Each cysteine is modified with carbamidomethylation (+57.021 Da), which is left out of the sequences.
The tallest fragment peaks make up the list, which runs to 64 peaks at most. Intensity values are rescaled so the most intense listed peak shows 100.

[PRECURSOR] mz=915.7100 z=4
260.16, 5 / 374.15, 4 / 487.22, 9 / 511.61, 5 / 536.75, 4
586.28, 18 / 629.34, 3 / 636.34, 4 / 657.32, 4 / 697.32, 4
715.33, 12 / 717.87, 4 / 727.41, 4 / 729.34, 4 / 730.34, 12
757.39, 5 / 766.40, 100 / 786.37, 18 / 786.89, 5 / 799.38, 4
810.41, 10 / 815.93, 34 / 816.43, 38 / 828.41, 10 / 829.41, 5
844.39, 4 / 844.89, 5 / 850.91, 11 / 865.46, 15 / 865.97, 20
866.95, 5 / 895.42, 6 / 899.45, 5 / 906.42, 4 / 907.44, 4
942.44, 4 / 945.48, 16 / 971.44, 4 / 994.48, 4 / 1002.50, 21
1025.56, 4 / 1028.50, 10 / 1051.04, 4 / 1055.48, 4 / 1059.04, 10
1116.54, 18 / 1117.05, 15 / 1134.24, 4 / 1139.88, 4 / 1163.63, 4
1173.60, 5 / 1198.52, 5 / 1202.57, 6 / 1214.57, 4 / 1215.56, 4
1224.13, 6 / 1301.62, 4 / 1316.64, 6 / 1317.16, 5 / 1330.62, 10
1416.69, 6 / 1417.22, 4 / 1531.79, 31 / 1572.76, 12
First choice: IEPSSSQVAEGQTLDLNCVVPGQSHAQVTWHKR with an M+1 precursor
Conf.: 70%
Other contenders: IEPSSSQVAEGQTLDLN[Deamidated]CVVPGQSHAQVTWHKR (15%); IEPSSSQVAEGQ[Deamidated]TLDLNCVVPGQSHAQVTWHKR (5%)
From protein: Basement membrane-specific heparan sulfate proteoglycan core protein (HSPG2, P98160)
Location: 2345-2377
Explained peaks (best match):
- y5, 727.41
- y8, 1025.56
- y12²⁺, 717.87
- y13, 1531.79
- y13²⁺, 766.40
- y14²⁺, 815.93
- y15²⁺, 865.46
- y16²⁺, 945.48
- y17²⁺, 1002.50
- y18²⁺, 1059.04
- b7, 729.34
- b8, 828.41
- b9, 899.45
- b10, 1028.50
- y13-H2O²⁺, 757.39
- b8-H2O, 810.41
- internal NCV, 374.15
- internal PSSSQ, 487.22
- internal PSSSQV, 586.28
- b7+i, 730.34
- y14²⁺+i, 816.43
- y15²⁺+i, 865.97

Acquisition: Source organism: Homo sapiens. The enzyme used for digestion was trypsin. These are HCD spectra.